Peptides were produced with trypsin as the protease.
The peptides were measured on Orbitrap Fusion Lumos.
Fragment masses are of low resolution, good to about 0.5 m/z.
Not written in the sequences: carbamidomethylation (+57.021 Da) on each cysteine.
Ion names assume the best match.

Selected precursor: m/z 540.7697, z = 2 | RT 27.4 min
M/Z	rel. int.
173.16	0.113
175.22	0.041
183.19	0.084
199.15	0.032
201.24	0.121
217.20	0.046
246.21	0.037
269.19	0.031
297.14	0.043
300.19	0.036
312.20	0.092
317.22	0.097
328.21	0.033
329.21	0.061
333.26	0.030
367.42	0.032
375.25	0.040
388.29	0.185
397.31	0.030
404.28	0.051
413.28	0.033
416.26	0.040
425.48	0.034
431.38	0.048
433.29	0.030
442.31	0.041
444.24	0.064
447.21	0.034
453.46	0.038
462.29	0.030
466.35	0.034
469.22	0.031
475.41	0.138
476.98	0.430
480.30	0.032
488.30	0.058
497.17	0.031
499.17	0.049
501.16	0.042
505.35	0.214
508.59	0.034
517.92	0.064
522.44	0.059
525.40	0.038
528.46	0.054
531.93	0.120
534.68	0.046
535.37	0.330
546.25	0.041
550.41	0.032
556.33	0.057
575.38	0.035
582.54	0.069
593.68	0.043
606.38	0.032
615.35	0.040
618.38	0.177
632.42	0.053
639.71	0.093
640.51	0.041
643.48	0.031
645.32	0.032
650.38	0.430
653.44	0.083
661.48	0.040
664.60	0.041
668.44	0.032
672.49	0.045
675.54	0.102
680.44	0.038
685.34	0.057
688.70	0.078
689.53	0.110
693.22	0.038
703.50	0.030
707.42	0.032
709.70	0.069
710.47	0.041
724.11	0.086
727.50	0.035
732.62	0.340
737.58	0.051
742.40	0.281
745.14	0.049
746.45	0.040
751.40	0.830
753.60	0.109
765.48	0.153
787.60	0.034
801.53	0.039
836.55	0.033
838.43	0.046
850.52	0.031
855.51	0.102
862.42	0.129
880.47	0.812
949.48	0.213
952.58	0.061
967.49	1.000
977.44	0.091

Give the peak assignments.
173.16 [a_2+] | 175.22 [y_1+] | 183.19 [b_2-H2O+] | 201.24 [b_2+] | 246.21 [y_2+] | 300.19 [y_3-NH3+] | 312.20 [b_3-H2O+] | 317.22 [y_3+] | 388.29 [y_4+] | 413.28 [b_4-H2O+] | 475.41 [y_9-H2O++] | 531.93 [parent-H2O++] | 535.37 [y_5+] | 546.25 [b_5+] | 632.42 [y_6-H2O+] | 650.38 [y_6+] | 746.45 [b_7-H2O+] | 751.40 [y_7+] | 862.42 [y_8-H2O+] | 880.47 [y_8+] | 949.48 [y_9-H2O+] | 967.49 [y_9+]

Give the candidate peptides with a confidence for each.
{"LSETDFAAAR": "confident, 99%"}

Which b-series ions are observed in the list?
b2 and b5.

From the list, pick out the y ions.
y1, y2, y3, y4, y5, y6, y7, y8 and y9.

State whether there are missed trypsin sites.
There are none.

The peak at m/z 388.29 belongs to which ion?
Ion y_4+ is the peak at m/z 388.29: the last 4 residues (AAAR), charge 1+.